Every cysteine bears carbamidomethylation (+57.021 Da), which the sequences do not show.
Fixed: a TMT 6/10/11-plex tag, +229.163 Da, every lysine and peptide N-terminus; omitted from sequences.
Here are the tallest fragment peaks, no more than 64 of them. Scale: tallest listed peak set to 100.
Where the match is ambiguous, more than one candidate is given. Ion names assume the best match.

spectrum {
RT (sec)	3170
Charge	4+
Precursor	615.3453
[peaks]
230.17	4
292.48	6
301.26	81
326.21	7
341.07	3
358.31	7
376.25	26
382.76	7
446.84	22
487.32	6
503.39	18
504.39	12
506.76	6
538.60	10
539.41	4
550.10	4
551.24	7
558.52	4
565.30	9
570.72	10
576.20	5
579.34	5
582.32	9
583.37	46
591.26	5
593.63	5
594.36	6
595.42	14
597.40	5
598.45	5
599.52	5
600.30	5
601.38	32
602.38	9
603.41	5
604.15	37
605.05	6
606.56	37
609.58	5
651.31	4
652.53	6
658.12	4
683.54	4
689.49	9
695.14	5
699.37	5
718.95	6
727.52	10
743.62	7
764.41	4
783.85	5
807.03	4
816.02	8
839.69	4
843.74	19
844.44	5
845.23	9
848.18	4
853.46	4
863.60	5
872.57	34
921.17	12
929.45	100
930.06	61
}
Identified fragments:
376.25  y1+
601.38  y3+
301.26  y3++
570.72  y8++
727.52  y11++
848.18  y13++
764.41  b5+
446.84  b6++
503.39  b7++
816.02  b13++
872.57  b14++
582.32  b14+++
929.45  b15++
583.37  y3-H2O+
602.38  y3+ M+1
Call: HVGQLQLAQDHSSLNPQK
ID confidence: near certain, 99%
Competing matches: none found
Calculated mass: 2457.3494 Da | Mass error: +1.1 ppm | Matched intensity: 49% | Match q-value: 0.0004 | Protein: Ubiquitin carboxyl-terminal hydrolase 44 (USP44, Q9H0E7) | Location: 9-26

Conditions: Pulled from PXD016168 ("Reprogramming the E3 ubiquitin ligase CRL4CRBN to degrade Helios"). The sample was sourced from Homo sapiens. The sample: run type: fraction series; strain: Jurkat; material: cells; health: T-cell acute lymphoblastic leukemia cell line; time: 4 hours; tmt channels: vehicle (DMSO) x3, ALV1 1 µM, ALV2 1 µM; fraction: 7. Protease for the digest: trypsin. Peptides were fragmented with CID and the spectra were recorded on Orbitrap Fusion Lumos. MS2 resolution: low (0.5 m/z tolerance).